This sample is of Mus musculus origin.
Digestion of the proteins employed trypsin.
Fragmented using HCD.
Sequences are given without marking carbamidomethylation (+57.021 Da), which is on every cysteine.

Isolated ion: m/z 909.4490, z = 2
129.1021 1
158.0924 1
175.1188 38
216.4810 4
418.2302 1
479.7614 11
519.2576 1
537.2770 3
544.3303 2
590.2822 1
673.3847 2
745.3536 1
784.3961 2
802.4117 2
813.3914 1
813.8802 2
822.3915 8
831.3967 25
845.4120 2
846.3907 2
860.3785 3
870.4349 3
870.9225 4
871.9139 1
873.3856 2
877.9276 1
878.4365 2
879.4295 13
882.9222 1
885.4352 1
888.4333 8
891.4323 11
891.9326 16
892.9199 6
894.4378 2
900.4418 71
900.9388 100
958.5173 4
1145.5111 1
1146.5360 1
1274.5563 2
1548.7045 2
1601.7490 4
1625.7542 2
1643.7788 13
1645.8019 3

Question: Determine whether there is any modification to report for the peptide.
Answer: No modifications to list.

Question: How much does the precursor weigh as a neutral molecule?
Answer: Computed: 1816.883 Da. Method: (m/z − 1.00728) × 2.

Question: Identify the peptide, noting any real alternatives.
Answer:
#1 NLGFSPEDREENVRR, 0.99

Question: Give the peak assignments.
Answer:
y1-NH3	158.0924
y1	175.1188
y7^2+	479.7614
b5	519.2576
y8^2+	537.2770
y4	544.3303
b7	745.3536
y6-H2O	784.3961
y6	802.4117
b14-H2O^2+	813.3914
b14-NH3^2+	813.8802
b14^2+	822.3915
b8	860.3785
prec-H2O^2+	900.4418
prec-NH3^2+	900.9388
y7	958.5173
b10	1145.5111
b11	1274.5563
b14-H2O	1625.7542
b14	1643.7788

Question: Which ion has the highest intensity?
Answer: m/z 900.9388 is labelled prec-NH3^2+, which refers to the whole peptide after loss of ammonia.